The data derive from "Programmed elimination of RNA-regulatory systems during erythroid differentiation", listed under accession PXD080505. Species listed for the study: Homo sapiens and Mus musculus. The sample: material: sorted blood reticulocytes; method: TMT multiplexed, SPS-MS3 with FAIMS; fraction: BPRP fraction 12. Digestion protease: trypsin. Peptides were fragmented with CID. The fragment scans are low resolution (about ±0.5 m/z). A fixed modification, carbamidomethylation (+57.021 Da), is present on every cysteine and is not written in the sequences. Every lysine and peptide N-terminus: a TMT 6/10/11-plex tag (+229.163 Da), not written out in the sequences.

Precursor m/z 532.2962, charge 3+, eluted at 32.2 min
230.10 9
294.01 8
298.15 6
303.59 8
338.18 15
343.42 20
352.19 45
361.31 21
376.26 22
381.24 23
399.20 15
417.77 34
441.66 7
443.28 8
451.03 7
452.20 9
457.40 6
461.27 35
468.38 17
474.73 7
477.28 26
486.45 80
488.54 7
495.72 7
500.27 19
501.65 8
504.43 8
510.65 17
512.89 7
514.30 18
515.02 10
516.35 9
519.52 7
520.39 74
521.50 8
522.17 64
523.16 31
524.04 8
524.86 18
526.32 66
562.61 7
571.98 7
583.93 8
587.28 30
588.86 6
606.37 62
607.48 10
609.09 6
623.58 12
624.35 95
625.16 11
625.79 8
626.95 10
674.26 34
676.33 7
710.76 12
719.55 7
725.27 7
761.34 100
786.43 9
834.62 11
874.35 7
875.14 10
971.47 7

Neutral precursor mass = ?
1593.867 Da; that is (m/z − 1.00728) times 3.

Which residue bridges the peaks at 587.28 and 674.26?
Between the peaks lies a gap of 86.98, matching serine (S), for which the residue mass is 87.03.

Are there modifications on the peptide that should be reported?
Modifications to report: none.

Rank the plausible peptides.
{"LPPSPLSSSTSHR": "99%"}

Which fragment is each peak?
y7 (761.34) | b4 (624.35) | y9 2+ (486.45) | parent-H2O 3+ (526.32) | b4-H2O (606.37) | b7 2+ (461.27) | y6 (674.26) | b6 2+ (417.77) | y5 (587.28) | y9-H2O 2+ (477.28) | y7 2+ or y3-H2O (381.24) | y4 (500.27) | y3 (399.20) | b12 2+ (710.76) | b6 (834.62) | b4 M+1 (625.16) | y12 2+ (626.95) | b4-H2O M+1 (607.48) | y9 (971.47) | y8 (874.35)